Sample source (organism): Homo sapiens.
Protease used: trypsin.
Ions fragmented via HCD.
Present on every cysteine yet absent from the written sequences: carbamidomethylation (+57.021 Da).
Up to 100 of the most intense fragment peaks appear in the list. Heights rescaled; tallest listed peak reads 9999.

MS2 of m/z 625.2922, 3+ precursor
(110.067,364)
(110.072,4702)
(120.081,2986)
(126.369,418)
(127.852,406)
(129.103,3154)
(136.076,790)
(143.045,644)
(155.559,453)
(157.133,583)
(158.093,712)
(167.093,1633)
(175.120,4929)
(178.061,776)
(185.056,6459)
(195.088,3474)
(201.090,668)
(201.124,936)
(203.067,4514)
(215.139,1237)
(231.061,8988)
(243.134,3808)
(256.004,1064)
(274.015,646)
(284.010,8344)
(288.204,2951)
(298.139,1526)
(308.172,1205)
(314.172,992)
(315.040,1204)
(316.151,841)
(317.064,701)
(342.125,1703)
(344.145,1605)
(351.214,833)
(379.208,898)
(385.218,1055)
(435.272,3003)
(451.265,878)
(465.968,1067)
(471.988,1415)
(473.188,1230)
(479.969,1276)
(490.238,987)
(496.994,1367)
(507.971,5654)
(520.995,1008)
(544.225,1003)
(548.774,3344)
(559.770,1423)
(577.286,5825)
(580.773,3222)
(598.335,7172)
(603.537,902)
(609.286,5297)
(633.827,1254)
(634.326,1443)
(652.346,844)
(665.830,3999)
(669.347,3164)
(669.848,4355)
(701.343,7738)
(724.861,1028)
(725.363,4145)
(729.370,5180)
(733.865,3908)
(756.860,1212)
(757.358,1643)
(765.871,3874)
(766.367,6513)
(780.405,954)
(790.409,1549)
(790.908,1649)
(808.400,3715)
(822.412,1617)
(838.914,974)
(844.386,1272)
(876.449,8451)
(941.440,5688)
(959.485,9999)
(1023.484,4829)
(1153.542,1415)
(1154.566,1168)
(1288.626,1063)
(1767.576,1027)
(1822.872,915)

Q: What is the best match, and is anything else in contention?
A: DDLEALGHM[Oxidation]FMYFLR
Posterior probability: 99%

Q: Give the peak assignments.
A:
  959.485 y7-CH4SO
  231.061 b2
  876.449 y6
  701.343 y11++
  598.335 y4
  766.367 y12++ isotope
  577.286 y9-CH4SO++
  609.286 y9++
  729.370 y5
  175.120 y1
  1023.484 y7
  110.072 imm H
  203.067 a2
  669.848 y11-CH4SO++ isotope
  665.830 y10++
  733.865 y12-CH4SO++
  765.871 y12++
  243.134 internal LE
  195.088 internal GH
  548.774 y8-CH4SO++
  580.773 y8++
  669.347 y11-CH4SO++
  435.272 y3
  120.081 imm F
  288.204 y2
  342.125 internal GHM[Oxidation]
  790.908 y13-CH4SO++ isotope
  757.358 y12-NH3++
  167.093 internal GH-CO
  822.412 y13++
  344.145 b3
  790.409 y13-CH4SO++
  634.326 y10-CH4SO++ isotope
  633.827 y10-CH4SO++
  215.139 internal LE-CO
  473.188 b4
  756.860 y12-H2O++
  308.172 internal LGH
  544.225 b5
  314.172 internal LEA
  379.208 internal ALGH
  316.151 a3
  136.076 imm Y
  158.093 y1-NH3

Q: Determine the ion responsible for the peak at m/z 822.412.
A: That's y13++ at m/z 822.412, in other words the last 13 residues (LEALGHMFMYFLR), charge 2+.

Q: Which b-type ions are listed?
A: b2, b3, b4 and b5.

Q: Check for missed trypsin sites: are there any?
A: None present.